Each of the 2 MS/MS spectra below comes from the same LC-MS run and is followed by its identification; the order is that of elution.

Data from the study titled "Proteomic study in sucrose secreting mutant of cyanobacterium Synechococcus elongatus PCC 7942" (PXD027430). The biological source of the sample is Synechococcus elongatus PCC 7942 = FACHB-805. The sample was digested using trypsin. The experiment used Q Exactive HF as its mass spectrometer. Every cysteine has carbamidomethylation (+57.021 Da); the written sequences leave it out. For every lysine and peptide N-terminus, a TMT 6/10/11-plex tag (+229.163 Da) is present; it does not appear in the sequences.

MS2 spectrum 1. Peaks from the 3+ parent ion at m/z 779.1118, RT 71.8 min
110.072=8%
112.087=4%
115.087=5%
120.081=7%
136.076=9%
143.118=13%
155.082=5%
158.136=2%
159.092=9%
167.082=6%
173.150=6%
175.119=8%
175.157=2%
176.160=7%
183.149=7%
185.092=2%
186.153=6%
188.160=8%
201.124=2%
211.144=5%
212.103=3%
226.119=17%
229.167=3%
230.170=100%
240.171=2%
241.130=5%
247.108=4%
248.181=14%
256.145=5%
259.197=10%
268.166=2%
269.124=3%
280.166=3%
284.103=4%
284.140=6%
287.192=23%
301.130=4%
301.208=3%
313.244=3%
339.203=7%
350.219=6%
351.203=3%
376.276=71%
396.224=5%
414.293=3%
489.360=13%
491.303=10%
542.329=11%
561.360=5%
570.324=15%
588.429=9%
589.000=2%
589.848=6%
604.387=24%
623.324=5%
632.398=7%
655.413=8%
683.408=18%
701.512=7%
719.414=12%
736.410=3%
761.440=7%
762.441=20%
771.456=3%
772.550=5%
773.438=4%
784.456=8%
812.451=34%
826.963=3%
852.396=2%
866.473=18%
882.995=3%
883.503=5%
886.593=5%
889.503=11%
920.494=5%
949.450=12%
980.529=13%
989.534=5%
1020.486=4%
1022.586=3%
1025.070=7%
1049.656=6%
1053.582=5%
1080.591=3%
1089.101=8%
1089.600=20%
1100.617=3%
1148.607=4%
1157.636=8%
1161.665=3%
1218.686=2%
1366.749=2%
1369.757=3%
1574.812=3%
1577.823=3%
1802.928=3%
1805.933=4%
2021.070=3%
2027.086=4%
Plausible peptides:
  GPWLEPLRGPNGLDLDK	confident
Fragment ions: imm. R-NH3 (112.087) | internal GP (155.082) | imm. W (159.092) | internal PL-CO (183.149) | internal PL (211.144) | internal PN (212.103) | intact tag (230.170) | internal PW-CO (256.145) | a1+ (259.197) | internal GPN (269.124) | internal PW (284.140) | b1+ (287.192) | y4-H2O++ (351.203) | y1+ (376.276) | y2+ (491.303) | a3+ (542.329) | b3+ (570.324) | b8++ (589.848) | y3+ (604.387) | a4+ (655.413) | b4+ (683.408) | y4+ (719.414) | y12++ (762.441) | precursor-NH3+++ (773.438) | a5+ (784.456) | b5+ (812.451) | y13++ (826.963) | b14++ (866.473) | y14++ (883.503) | b16++ (980.529) | b7+ (1022.586) | y16++ (1025.070) | y8+ (1100.617) | y9+ (1157.636) | b8-NH3+ (1161.665) | b9-NH3+ (1218.686)

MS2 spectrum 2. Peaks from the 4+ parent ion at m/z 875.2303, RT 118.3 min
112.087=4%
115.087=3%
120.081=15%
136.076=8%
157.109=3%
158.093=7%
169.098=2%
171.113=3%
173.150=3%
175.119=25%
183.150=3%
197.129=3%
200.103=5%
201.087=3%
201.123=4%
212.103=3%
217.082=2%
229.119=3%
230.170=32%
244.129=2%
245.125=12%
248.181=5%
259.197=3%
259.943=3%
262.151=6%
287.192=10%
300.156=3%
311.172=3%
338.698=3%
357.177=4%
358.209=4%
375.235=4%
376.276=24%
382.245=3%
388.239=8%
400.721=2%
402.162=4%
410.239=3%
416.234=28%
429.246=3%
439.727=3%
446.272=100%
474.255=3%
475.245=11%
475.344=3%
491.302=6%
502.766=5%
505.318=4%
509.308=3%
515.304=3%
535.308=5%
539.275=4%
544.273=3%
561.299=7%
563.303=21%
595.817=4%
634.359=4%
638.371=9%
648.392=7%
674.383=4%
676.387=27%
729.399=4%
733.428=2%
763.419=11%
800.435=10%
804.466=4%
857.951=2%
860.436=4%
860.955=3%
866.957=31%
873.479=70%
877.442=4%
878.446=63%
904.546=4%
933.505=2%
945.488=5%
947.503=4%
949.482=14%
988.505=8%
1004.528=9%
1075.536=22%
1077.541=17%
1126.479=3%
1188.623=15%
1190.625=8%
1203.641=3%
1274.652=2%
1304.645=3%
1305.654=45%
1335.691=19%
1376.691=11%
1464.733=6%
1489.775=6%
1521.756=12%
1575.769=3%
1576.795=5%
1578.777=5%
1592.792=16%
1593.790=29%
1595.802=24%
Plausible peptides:
  QIEEAFGVSAAAPVGGVVVAAAAGAAAEAVEEK	probable
Fragment ions: imm. F (120.081) | intact tag (230.170) | y4-H2O++ (358.209) | y1+ (376.276) | y2+ (505.318) | y3+ (634.359) | b4+ (729.399) | y4+ (733.428) | b5+ (800.435) | y5+ (804.466) | y6+ (933.505) | b6+ (947.503) | b7+ (1004.528) | b9+ (1190.625) | y10+ (1203.641)
Probably co-isolated: GEFLSDAQLDALSR [z=2] - y1+ (175.119) | y2+ (262.151) | y3+ (375.235) | b2+ (416.234) | y4+ (446.272) | y5+ (561.299) | b3+ (563.303) | y6+ (674.383) | b4+ (676.387) | b5+ (763.419) | y8+ (873.479) | b6+ (878.446) | b7+ (949.482) | y9+ (988.505) | y10+ (1075.536) | b8+ (1077.541) | y11+ (1188.623) | b10+ (1305.654) | y12+ (1335.691) | b11+ (1376.691) | y13+ (1464.733) | b12+ (1489.775) | b13+ (1576.795)